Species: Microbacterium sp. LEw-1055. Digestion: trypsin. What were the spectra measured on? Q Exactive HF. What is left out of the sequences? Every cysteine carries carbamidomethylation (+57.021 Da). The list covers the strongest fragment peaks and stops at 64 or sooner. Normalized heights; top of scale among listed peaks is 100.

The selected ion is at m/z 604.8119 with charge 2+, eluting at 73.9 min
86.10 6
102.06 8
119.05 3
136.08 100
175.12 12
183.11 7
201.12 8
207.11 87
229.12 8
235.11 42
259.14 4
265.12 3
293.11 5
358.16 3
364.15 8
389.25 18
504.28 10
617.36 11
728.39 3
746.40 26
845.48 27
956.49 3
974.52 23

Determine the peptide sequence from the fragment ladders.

Neutral precursor mass: 1207.609 Da, from m/z 604.8119 at charge 2+.

Stepping through the y ions from the C-terminus, beginning from water plus a proton (19.018):
y1 175.12: +156.10 = R
y3 389.25: +214.13 = a gap that may be L/I + T (this step gives no order)
y4 504.28: +115.03 = D
y5 617.36: +113.08 = L/I
y6 746.40: +129.04 = E
y7 845.48: +99.08 = V
y8 974.52: +129.04 = E
From: last y ion; to: whole peptide (MH+); difference: 234.10 = a gap that may be A + Y, or F + S, or H + P (this step gives no order)

Reading from the N-terminal end, the b series starts at a proton (1.007):
b2 235.11: +234.10 = a gap that may be A + Y, or F + S, or H + P (this step gives no order)
b3 364.15: +129.04 = E

From these steps alone: [234.10 Da]EVELD[214.13 Da]R. Each L may be isoleucine.

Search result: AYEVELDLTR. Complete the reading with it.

Gap 234.10 -> AY (234.100)
Gap 214.13 -> LT (214.132)
The whole peptide comes to 1207.608 Da, against 1207.609 measured.

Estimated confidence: high
Peak labels: 86.10 immonium L/I, 102.06 immonium E, 136.08 immonium Y, 175.12 y1, 201.12 EV-CO internal, 207.11 a2, 229.12 EV internal, 235.11 b2, 259.14 y2-NH3, 265.12 YE-CO internal, 293.11 YE internal, 358.16 EVE internal, 364.15 b3, 389.25 y3, 504.28 y4, 617.36 y5, 728.39 y6-H2O, 746.40 y6, 845.48 y7, 974.52 y8